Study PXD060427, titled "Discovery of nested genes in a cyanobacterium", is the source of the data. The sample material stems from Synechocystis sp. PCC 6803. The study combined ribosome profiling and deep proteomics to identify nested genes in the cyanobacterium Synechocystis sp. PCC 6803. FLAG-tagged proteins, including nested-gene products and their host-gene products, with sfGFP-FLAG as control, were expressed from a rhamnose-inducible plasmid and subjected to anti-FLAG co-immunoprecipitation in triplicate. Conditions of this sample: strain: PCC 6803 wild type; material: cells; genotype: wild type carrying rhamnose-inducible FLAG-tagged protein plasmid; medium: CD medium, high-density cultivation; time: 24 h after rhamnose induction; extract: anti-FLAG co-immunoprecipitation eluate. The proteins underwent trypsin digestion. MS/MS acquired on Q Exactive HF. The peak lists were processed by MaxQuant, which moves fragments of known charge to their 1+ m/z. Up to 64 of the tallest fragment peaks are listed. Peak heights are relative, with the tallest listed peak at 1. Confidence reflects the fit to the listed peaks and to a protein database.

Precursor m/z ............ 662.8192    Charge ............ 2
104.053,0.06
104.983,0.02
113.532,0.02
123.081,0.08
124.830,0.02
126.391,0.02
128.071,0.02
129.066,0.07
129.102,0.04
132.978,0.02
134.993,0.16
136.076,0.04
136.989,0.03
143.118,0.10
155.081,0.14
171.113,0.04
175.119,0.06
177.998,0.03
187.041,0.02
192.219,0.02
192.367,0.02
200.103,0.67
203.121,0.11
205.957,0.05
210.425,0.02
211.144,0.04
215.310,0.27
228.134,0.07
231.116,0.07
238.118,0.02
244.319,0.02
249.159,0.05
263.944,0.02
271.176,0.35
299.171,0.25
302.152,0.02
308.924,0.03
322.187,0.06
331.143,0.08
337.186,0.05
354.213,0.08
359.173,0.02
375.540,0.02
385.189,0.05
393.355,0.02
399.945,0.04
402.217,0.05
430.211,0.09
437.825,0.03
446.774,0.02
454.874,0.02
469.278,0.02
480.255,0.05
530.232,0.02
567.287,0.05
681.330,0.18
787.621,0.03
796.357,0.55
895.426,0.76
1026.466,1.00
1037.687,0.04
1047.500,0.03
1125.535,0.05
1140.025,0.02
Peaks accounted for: 104.053 [immonium M], 129.066 [b2], 143.118 [int AV-28], 171.113 [int AV], 175.119 [y1], 200.103 [b3], 203.121 [int VM-28], 228.134 [int GAV], 231.116 [int VM], 271.176 [a4], 299.171 [b4], 302.152 [int AVM], 322.187 [y2], 359.173 [int GAVM], 402.217 [a5], 430.211 [b5], 480.255 [y4], 567.287 [y5], 681.330 [y6], 796.357 [y7], 895.426 [y8], 1026.466 [y9], 1125.535 [y10]
Best candidate: AGAVMVDNSSAFR (high, 99%)
Modified residues: none | Theoretical neutral mass: 1323.6241 Da | Error: -0.2 ppm | Backbone bonds with an ion: 10 of 12 | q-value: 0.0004 | Protein match: Aspartate-semialdehyde dehydrogenase (asd, Q55512) | Protein positions: 89-101 | Organism: Synechocystis sp. | Observed mass: 1323.624 Da | Residues the ladder does not order: A1-G2, S10-A11